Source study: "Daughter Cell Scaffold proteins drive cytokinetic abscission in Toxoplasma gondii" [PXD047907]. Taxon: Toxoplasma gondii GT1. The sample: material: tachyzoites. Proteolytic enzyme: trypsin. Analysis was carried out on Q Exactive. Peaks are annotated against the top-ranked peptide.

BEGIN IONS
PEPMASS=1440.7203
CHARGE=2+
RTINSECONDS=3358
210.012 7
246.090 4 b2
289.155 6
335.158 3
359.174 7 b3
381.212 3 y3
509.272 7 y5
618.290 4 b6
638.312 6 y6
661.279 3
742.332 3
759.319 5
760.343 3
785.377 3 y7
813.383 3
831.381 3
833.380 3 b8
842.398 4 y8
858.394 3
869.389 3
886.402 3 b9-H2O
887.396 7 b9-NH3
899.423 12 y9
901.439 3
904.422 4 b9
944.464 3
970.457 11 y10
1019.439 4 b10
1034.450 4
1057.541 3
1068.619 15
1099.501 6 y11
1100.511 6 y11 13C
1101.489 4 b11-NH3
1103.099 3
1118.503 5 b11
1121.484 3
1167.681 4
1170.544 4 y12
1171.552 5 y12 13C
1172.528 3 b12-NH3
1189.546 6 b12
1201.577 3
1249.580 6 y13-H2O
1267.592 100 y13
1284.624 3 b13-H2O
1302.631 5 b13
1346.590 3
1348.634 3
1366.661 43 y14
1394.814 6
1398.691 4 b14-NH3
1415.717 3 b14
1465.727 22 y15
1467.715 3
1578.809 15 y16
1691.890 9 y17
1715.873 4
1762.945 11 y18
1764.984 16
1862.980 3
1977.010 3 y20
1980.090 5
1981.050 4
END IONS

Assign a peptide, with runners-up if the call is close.
NMITGTSQADVALLVVPAEAGGFEGAFSK
Reliability: very high

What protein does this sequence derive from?
Elongation factor 1-alpha (TGGT1_286420A, S7W358), residues 101 to 129 (shared; other genes: 1).

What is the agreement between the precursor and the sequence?
Error in ppm: -4.0 (calculated m/z 1440.7260).

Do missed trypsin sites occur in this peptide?
No missed sites.